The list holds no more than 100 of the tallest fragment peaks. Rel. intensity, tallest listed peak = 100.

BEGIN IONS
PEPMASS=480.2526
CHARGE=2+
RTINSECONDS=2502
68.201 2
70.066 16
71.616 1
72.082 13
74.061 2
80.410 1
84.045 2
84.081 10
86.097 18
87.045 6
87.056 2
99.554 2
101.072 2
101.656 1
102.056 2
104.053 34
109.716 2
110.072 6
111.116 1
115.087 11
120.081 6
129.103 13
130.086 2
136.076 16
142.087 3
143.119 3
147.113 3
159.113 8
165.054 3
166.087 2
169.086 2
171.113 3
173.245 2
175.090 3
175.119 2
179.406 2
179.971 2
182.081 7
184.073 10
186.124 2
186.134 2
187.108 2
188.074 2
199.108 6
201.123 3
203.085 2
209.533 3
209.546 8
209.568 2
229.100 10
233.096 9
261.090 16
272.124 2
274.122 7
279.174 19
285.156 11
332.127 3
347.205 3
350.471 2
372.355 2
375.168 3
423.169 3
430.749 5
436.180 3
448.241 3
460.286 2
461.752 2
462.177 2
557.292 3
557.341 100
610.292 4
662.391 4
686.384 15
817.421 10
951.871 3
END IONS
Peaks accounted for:
* 175.12 = y1 +R
* 347.21 = y3 +TA
* 460.29 = y4 +L
* 557.34 = y5 +P
* 279.17 = y5^2+
* 686.38 = y6 +E
* 817.42 = y7 +M
* 274.12 = b3 +AAM
* 115.09 = a2
* 175.09 = int. AM-28
* 203.09 = int. AM
* 233.10 = int. ME-28
* 261.09 = int. ME
* 332.13 = int. AME
* 70.07 = immonium P
* 74.06 = immonium T
* 84.05 = immonium E-18
* 86.10 = immonium L/I
* 102.06 = immonium E
* 104.05 = immonium M
Candidate: AAMEPLTAR
ID confidence: 99%
Alternatives: none in contention
Chemical formula: C40H70N12O13S
Protein's organism: Homo sapiens
Order taken from the database: T7-A8

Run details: The specimen is from Homo sapiens. Was there a digestion step? No, the peptides were measured without protease treatment. Acquisition was done on orbitrap.